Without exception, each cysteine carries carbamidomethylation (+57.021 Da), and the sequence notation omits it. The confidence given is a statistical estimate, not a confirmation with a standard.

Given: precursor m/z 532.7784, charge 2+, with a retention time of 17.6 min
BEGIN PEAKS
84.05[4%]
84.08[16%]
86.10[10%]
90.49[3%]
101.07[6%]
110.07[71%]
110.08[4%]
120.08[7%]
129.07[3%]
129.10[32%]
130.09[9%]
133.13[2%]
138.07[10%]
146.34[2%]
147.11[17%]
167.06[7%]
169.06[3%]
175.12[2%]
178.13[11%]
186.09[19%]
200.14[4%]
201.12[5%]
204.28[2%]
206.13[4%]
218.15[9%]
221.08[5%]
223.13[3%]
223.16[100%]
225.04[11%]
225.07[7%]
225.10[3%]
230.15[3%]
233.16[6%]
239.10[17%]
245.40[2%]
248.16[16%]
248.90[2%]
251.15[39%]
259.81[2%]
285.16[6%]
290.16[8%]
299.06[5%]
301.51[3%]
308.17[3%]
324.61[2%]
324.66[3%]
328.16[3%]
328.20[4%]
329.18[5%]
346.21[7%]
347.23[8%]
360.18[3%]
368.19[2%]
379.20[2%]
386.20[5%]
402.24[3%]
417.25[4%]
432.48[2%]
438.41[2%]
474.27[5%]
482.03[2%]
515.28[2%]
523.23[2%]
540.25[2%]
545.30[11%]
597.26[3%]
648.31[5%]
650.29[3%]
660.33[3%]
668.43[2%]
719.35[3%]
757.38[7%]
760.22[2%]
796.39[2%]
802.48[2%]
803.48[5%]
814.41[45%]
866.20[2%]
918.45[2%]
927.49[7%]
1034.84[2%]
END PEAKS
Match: HIGPDAGAQAK
Estimated confidence: near certain
Alternatives: none close
Modified residues: none; Formula: C45H73N15O15; Intensity explained: 68%; Bond coverage: 10 of 10; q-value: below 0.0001; Species: Streptomyces peucetius
Identified fragments: immonium Q-NH3 at 84.05, immonium K-NH3 at 84.08, immonium L/I at 86.10, immonium Q at 101.07, immonium H at 110.07, int(AG) at 129.07, y1-H2O at 129.10, y1-NH3 at 130.09, y1 at 147.11, y2-H2O at 200.14, y2-NH3 at 201.12, y2 at 218.15, a2 at 223.16, b2 at 251.15, b3-H2O at 290.16, b3 at 308.17, b7²⁺ at 324.66, int(AGAQ) at 328.16, y3-H2O at 328.20, y3-NH3 at 329.18, y3 at 346.21, b8²⁺ at 360.18, y8²⁺ at 379.20, y4 at 417.25, y5 at 474.27, int(PDAGAQ) at 540.25, y6 at 545.30, b7 at 648.31, y7 at 660.33, b8 at 719.35, y8 at 757.38, y9-H2O at 796.39, y9 at 814.41, b10 at 918.45, y10 at 927.49

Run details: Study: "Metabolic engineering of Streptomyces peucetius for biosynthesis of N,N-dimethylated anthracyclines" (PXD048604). Source organism: Streptomyces peucetius subsp. caesius. Proteins were proteolysed with trypsin. Measured on Q Exactive HF (HCD).